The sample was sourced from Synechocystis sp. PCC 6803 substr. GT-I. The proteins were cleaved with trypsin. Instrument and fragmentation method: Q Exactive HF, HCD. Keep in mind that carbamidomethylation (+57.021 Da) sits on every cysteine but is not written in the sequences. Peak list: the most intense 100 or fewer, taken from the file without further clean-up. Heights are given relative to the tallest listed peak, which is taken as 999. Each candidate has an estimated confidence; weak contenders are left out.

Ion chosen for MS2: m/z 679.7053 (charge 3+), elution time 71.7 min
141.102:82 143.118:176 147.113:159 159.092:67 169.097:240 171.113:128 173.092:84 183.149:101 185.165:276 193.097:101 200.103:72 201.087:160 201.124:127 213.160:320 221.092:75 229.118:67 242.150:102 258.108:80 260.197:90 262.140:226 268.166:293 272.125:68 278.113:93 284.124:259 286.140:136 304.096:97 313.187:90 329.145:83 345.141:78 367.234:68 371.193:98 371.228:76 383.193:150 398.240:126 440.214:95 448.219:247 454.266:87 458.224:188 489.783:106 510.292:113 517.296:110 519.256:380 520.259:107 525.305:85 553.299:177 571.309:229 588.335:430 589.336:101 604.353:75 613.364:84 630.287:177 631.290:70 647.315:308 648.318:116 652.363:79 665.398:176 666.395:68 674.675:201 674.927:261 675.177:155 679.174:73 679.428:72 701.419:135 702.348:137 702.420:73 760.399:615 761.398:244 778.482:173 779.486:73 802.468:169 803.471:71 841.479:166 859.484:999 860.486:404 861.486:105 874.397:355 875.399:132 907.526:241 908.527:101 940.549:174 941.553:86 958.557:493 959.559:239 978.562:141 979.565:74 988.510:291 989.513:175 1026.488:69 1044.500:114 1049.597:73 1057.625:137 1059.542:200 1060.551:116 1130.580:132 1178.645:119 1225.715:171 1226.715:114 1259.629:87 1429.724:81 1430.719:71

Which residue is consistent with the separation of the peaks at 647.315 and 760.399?
The residue mass of leucine or isoleucine (L/I) is 113.084, which matches the gap of 113.084.

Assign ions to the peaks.
y(1) +K at 147.113, y(2) +D at 262.140, y(3) +W at 448.219, y(4) +A at 519.256, y(5) +Q at 647.315, y(6) +L at 760.399, y(8) +EV at 988.510, y(9) +A at 1059.542, y(10) +A at 1130.580, y(11) +E at 1259.629, y(13) +GI at 1429.724, b(2) +VL at 213.160, b(4) +AN at 398.240, b(7) +PIG at 665.398, b(8) +I at 778.482, b(9) +E at 907.526, b(10) +A at 978.562, b(11) +A at 1049.597, b(12) +E at 1178.645, y(5)-NH3 at 630.287, a(2) at 185.165, IG-CO internal at 143.118, IG internal at 171.113, EA-CO internal at 173.092, QA internal at 200.103, EA internal at 201.087, EV-CO internal at 201.124, EV internal at 229.118, LQ internal at 242.150, PIG internal at 268.166, EAA internal at 272.125, LQA internal at 313.187, GIEA internal at 371.193, PIGIE internal at 510.292, W immonium at 159.092, y(4) M+1 at 520.259, y(5)-NH3 M+1 at 631.290, y(5) M+1 at 648.318, b(7) M+1 at 666.395, y(6) M+1 at 761.398, b(8) M+1 at 779.486, b(9) M+1 at 908.527, b(10) M+1 at 979.565, y(8) M+1 at 989.513, y(9) M+1 at 1060.551, y(13) M+1 at 1430.719

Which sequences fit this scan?
VLANPIGIEAAEVLQAWDK (0.99)

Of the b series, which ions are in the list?
b2, b4, b7, b8, b9, b10, b11 and b12.